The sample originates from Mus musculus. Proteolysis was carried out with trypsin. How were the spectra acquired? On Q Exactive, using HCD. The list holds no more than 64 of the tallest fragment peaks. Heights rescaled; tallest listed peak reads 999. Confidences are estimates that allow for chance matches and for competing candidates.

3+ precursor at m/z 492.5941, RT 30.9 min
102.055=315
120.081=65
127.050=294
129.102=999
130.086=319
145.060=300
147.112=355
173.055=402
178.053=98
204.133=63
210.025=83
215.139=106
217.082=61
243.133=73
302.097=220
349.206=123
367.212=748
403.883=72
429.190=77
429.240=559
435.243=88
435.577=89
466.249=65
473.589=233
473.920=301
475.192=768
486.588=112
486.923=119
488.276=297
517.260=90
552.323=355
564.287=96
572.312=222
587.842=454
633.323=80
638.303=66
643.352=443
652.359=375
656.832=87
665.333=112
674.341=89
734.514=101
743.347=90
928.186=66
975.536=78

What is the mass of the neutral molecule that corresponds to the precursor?
The neutral mass is 1474.760 Da, from (m/z − 1.00728) × 3.

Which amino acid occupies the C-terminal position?
Lysine, written K.

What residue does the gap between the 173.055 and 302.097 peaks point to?
Delta = 129.042; match: glutamate (E) (residue mass 129.043).

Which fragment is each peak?
y1 147.112, y3 349.206, y6 2+ 367.212, y8 975.536, y8 2+ 488.276, y9 2+ 552.323, y10 2+ 587.842, y11 2+ 652.359, y11 3+ 435.243, y12 3+ 473.589, b2 173.055, b3 302.097, b10 2+ 564.287, b12 2+ 665.333, y1-H2O 129.102, y1-NH3 130.086, y11-H2O 2+ 643.352, a2 145.060, prec-H2O 3+ 486.588, prec-NH3 3+ 486.923, int. LE-CO 215.139, int. DT 217.082, int. LE 243.133, immonium E 102.055, y11 3+ isotope 435.577, y12 3+ isotope 473.920

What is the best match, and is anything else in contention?
* GDEAKLEIRDTTK	99%